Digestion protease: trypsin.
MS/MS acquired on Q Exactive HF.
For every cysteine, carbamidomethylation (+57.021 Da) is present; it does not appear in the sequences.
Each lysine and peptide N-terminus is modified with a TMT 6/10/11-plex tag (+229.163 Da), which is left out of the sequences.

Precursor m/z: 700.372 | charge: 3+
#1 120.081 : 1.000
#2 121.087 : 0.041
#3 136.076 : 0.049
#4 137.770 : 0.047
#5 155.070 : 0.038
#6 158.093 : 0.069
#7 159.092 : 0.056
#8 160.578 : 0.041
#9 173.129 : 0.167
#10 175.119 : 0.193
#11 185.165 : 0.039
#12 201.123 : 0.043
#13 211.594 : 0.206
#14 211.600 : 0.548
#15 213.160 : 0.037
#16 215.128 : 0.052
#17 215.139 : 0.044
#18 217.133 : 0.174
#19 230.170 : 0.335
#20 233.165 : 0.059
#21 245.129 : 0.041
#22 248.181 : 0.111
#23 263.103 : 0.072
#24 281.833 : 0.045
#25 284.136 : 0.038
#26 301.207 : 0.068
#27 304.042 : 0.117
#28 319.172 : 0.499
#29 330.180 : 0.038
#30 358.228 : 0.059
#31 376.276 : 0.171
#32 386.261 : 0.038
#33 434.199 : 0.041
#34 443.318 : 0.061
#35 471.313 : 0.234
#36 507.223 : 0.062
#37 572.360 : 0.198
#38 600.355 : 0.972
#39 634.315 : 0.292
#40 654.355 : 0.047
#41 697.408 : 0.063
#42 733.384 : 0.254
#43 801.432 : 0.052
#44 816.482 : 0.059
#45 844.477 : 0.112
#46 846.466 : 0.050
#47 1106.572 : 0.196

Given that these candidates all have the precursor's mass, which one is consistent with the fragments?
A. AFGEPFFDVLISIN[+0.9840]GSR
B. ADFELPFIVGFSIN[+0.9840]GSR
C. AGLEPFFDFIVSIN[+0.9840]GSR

Candidate C.

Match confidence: secure, 99%
What each peak is:
imm. F 120.081
y1-NH3+ 158.093
internal-SI-CO 173.129
y1+ 175.119
internal-IV-CO 185.165
internal-SI 201.123
internal-IV 213.160
internal-PF-CO 217.133
cleaved tag 230.170
internal-PF 245.129
internal-FD 263.103
b1+ 301.207
y3+ 319.172
b2+ 358.228
y4+ 434.199
a3+ 443.318
b3+ 471.313
internal-PFFD 507.223
a4+ 572.360
b4+ 600.355
y6+ 634.315
b5+ 697.408
y7+ 733.384
a6+ 816.482
b6+ 844.477
y8+ 846.466
b8+ 1106.572